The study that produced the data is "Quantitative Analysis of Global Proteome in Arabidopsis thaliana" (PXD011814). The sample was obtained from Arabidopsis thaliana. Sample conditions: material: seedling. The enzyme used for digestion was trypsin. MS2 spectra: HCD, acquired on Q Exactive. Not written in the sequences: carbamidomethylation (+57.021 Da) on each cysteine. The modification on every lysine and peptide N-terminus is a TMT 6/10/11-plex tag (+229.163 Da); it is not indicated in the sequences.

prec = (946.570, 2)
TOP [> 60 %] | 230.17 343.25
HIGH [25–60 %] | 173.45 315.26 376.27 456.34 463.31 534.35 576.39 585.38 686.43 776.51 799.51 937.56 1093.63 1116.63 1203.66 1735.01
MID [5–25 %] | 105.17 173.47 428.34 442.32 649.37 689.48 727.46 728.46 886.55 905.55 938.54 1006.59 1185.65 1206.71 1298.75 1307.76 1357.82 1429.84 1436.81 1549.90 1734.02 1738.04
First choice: LIETLSTESILSK [99%]
PTMs: only the fixed ones; Molecular formula: C79[13C]8H152N16[15N]2O27; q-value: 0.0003; Residues the ladder does not order: none
Fragment ions: tag ion 230.17, a1 315.26, b1 343.25, y1 376.27, a2 428.34, b2 456.34, y2 463.31, y3 576.39, b3 585.38, b4 686.43, y4 689.48, y5 776.51, b5 799.51, b6 886.55, y6 905.55, precursor-H2O^2 937.56, y7 1006.59, y8 1093.63, b8 1116.63, b9-H2O 1185.65, b9 1203.66, y9 1206.71, y10 1307.76, b11 1429.84, y11 1436.81, y12 1549.90